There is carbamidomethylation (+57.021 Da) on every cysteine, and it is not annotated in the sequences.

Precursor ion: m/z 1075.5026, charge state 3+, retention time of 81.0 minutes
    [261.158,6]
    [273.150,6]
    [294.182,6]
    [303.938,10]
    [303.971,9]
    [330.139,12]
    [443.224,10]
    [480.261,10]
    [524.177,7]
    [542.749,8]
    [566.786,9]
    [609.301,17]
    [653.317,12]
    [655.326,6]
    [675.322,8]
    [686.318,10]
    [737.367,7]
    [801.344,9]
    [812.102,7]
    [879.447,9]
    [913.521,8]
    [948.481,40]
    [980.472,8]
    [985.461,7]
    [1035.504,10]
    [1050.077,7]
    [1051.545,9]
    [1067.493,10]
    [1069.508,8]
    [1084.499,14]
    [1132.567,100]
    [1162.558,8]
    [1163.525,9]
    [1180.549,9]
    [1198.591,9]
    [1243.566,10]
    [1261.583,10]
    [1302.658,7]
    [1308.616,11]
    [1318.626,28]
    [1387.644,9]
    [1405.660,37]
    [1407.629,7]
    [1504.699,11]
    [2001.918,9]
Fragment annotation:
294.182 → y2
480.261 → y3
609.301 → y4
948.481 → y7
1035.504 → y8
1132.567 → y9
566.786 → y9(2+)
1318.626 → y11
1405.660 → y12
330.139 → b3
443.224 → b4
686.318 → b6
1084.499 → b10
1387.644 → y12-H2O
1261.583 → y22-NH3(2+)
1180.549 → b11-NH3
1069.508 → prec-H2O(3+)
261.158 → internal LF
524.177 → internal FSCE
653.317 → internal PSPEIE
Leading candidate: SQNINEGQNVLFSCEVSGEPSPEIEWFK
Chance of being right: 90%
Also possible: none
PTMs: only the fixed ones; Chemical formula: C141H210N36O49S; Bond coverage: 12 of 27; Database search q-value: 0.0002; Protein: Titin (Ttn, A2ASS6); Position in protein: 34931-34958; Species: Mus musculus; Residues the ladder does not order: S1-N3, N5-E6, G7-V10, L11-V16, G18-E19, P22-I24, F27-K28

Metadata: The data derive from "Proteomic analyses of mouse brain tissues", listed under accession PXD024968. The analysed material came from Mus musculus. Digestion protease: trypsin. Recorded with HCD fragmentation (instrument: Q Exactive HF).